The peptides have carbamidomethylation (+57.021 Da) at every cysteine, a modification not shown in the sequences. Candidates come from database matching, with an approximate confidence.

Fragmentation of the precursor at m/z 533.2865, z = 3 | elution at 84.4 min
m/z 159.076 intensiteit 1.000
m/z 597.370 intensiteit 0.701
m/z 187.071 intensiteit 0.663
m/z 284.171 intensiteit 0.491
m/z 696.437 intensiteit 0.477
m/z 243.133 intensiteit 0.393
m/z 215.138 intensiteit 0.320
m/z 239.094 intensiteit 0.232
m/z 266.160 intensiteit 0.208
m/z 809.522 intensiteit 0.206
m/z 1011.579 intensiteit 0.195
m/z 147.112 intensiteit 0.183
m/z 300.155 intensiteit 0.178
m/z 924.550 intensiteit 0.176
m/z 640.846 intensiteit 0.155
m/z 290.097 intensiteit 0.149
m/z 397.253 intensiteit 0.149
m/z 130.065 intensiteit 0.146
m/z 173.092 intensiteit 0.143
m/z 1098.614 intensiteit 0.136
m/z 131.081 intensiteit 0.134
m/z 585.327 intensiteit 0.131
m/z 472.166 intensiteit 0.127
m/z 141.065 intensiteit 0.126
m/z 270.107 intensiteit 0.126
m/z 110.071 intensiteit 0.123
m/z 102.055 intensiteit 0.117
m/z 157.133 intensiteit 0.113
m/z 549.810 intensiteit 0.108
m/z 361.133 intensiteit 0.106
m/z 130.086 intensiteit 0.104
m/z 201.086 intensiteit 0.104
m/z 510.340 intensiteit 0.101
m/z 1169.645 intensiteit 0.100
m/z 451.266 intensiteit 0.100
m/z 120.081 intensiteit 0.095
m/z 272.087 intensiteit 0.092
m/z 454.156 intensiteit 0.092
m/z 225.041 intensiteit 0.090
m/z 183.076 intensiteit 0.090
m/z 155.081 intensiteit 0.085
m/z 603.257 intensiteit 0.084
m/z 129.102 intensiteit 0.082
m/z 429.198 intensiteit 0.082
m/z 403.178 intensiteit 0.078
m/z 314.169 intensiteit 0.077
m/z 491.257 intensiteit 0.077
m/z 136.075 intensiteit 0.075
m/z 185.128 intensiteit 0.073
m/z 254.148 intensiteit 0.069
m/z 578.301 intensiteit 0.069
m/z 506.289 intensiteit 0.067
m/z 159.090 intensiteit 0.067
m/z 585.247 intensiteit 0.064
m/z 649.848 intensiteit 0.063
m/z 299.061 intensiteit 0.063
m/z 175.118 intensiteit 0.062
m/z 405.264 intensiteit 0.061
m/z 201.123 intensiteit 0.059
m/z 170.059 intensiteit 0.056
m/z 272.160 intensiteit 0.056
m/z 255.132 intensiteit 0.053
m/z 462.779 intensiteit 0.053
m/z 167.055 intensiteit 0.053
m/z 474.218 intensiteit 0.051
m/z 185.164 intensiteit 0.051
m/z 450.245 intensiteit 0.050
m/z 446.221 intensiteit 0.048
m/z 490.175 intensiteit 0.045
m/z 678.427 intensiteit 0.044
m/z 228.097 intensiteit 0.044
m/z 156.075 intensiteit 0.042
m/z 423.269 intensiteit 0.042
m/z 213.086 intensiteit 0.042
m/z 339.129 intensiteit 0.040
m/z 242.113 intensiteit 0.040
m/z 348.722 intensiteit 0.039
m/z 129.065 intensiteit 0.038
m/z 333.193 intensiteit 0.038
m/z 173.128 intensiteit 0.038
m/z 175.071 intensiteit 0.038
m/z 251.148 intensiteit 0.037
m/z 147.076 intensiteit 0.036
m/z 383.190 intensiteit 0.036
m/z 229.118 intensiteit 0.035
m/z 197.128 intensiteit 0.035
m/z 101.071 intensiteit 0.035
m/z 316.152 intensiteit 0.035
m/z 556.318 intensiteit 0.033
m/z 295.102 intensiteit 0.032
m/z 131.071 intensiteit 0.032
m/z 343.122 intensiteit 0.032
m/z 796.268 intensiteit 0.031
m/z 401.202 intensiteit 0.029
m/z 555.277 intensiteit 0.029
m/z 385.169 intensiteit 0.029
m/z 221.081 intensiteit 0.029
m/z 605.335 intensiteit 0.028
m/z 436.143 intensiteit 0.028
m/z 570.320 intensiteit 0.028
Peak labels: 102.055 imm E; 110.071 imm H; 129.102 y1-H2O; 130.086 y1-NH3; 147.076 int(SS-CO); 147.112 y1; 157.133 int(AL-CO); 159.076 a2; 173.092 int(EA-CO); 173.128 int(SL-CO); 175.071 int(SS); 183.076 int(EA-H2O); 185.128 int(AL); 187.071 b2; 201.086 int(EA); 201.123 int(SL); 215.138 int(LE-CO); 229.118 int(DL); 243.133 int(LE); 251.148 int(IH); 266.160 y2-H2O; 272.087 int(SSD-H2O); 272.160 a3; 284.171 y2; 290.097 int(SSD); 300.155 b3; 314.169 int(ALE); 316.152 int(SDL); 348.722 y6++; 361.133 int(ASSD); 397.253 y3; 401.202 a4; 403.178 int(SSDL); 405.264 y7++; 429.198 b4; 451.266 int(SLIH); 462.779 y8++; 506.289 y9++; 510.340 y4; 549.810 y10++; 585.327 y11++; 597.370 y5; 640.846 y12-H2O++; 649.848 y12++; 678.427 y6-H2O; 696.437 y6; 809.522 y7; 924.550 y8; 1011.579 y9; 1098.614 y10; 1169.645 y11
Leading candidate: DALEASSDLVSLIHK
How sure: firm, 99%
Modifications: none; Calculated monoisotopic mass: 1596.8359 Da; Share of listed intensity explained: 73%; Bonds covered: 13 of 14; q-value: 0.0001; Neutral mass: 1596.838 Da; Residues whose order the peaks leave open: D1-A2

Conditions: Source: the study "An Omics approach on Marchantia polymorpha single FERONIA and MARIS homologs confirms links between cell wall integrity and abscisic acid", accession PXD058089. Sample source (organism): Marchantia polymorpha. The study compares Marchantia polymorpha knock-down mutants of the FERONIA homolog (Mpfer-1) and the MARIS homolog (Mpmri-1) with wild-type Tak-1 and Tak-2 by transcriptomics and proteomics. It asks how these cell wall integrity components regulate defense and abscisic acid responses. Sample details: run type: fraction series; material: thallus with rhizoids; pooled conditions: Tak-1, Tak-2, Mpfer-1, Mpmri-1; extract: strong cation exchange fractionation; fraction: SCX fraction 6. The sample was digested using trypsin. The measurements used Q Exactive Plus as the mass spectrometer and HCD for fragmentation.